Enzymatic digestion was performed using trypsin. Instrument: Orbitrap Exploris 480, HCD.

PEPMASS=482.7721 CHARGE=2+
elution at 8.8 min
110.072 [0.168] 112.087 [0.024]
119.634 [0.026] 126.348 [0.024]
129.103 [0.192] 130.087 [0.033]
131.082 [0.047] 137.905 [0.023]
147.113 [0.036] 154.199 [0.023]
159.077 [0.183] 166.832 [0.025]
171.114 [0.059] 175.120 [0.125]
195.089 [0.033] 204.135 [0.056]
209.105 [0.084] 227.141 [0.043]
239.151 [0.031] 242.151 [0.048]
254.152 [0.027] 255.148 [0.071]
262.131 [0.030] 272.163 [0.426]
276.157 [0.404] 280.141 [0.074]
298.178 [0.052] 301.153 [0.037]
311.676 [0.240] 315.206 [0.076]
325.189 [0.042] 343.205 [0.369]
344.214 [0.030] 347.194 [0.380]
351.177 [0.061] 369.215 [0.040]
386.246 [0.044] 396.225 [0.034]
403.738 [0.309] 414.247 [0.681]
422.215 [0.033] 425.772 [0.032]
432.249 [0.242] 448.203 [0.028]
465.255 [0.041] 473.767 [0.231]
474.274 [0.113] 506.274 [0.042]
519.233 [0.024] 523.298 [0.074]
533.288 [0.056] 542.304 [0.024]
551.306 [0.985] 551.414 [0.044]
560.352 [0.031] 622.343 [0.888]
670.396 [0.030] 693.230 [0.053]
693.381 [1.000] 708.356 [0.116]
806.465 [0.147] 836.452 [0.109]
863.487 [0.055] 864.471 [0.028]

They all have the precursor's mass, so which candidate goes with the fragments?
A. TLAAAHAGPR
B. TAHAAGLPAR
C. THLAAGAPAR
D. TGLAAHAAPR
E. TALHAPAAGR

Final answer: D, TGLAAHAAPR.

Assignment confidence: almost certain, 99%
Ion assignments: imm H = 110.072 | imm R-NH3 = 112.087 | a2 = 131.082 | b2 = 159.077 | GL internal = 171.114 | y1 = 175.120 | AH internal = 209.105 | GLA internal = 242.151 | b3-H2O = 254.152 | y2-NH3 = 255.148 | b3 = 272.163 | y5(2+) = 276.157 | AAH internal = 280.141 | y6(2+) = 311.676 | b4-H2O = 325.189 | y3 = 343.205 | b8(2+) = 347.194 | AAHA internal = 351.177 | b5-H2O = 396.225 | y8(2+) = 403.738 | y4 = 414.247 | y9(2+) = 432.249 | precursor-H2O(2+) = 473.767 | b6-H2O = 533.288 | y5 = 551.306 | b7 = 622.343 | b8 = 693.381 | y8 = 806.465 | y9 = 863.487